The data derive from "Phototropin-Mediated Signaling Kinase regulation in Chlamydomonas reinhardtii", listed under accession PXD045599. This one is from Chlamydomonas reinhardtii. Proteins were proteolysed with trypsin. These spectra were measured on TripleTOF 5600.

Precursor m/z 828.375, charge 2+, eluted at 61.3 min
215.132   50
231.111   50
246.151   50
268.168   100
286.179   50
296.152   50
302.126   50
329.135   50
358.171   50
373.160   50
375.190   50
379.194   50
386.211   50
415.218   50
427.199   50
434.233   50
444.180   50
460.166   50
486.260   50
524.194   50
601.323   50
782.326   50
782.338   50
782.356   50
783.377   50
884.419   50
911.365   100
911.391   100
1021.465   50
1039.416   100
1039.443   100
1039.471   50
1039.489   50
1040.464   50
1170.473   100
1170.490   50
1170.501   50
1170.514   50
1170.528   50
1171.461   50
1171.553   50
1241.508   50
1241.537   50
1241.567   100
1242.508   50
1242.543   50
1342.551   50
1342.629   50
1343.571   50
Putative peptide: EAITAMQEYEDEAR, probability 0.90
Formula: C68H106N18O28S
Calculated mass: 1654.7145 Da
Cleavages seen: 6 of 13
Species: Chlamydomonas reinhardtii
Observed mass: 1654.735 Da
Residues whose order the peaks leave open: E1-I3, Y9-R14
Fragment annotation:
215.132   50 [unknown]
231.111   50 [unknown]
246.151   50 [unknown]
268.168   100 [unknown]
286.179   50 [a3]
296.152   50 [unknown]
302.126   50 [unknown]
329.135   50 [unknown]
358.171   50 [y3-NH3]
373.160   50 [unknown]
375.190   50 [unknown]
379.194   50 [unknown]
386.211   50 [unknown]
415.218   50 [b4]
427.199   50 [unknown]
434.233   50 [unknown]
444.180   50 [unknown]
460.166   50 [unknown]
486.260   50 [b5]
524.194   50 [unknown]
601.323   50 [unknown]
782.326   50 [y6]
782.338   50 [unknown]
782.356   50 [unknown]
783.377   50 [unknown]
884.419   50 [unknown]
911.365   100 [y7]
911.391   100 [unknown]
1021.465   50 [unknown]
1039.416   100 [unknown]
1039.443   100 [y8]
1039.471   50 [unknown]
1039.489   50 [unknown]
1040.464   50 [unknown]
1170.473   100 [y9]
1170.490   50 [unknown]
1170.501   50 [unknown]
1170.514   50 [unknown]
1170.528   50 [unknown]
1171.461   50 [unknown]
1171.553   50 [unknown]
1241.508   50 [y10]
1241.537   50 [unknown]
1241.567   100 [unknown]
1242.508   50 [y10 13C]
1242.543   50 [unknown]
1342.551   50 [y11]
1342.629   50 [unknown]
1343.571   50 [unknown]